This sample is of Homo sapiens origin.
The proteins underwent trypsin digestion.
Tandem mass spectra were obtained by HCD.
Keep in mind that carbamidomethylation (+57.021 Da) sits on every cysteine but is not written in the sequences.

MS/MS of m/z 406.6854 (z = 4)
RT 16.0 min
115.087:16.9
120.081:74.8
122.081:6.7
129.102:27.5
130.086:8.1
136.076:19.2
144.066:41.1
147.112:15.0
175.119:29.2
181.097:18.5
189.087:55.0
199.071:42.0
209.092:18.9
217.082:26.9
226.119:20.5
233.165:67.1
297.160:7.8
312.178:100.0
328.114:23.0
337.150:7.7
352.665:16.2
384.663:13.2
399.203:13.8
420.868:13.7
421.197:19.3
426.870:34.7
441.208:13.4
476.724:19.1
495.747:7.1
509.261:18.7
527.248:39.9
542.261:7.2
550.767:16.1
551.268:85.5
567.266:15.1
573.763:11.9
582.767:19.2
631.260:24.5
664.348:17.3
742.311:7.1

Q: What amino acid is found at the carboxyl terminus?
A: Residue: arginine (R).

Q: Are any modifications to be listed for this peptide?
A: Yes. The peptide carries the following: oxidation on M11.

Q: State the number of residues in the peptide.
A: Peptide length = 14 residues.

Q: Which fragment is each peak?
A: [(175.119, "y1"), (189.087, "a2"), (199.071, "b2-H2O"), (217.082, "b2"), (226.119, "int(PQ)"), (312.178, "y2"), (328.114, "b3-H2O"), (352.665, "y12^4"), (384.663, "y6^2"), (426.870, "y11^3"), (441.208, "y7^2"), (476.724, "y8^2"), (527.248, "y9^2"), (567.266, "y5-CH4SO"), (582.767, "y10-NH3^2"), (631.260, "y5")]

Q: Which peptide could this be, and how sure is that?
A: DTEPQTALHGM[Oxidation]DHR
Assignment confidence: confident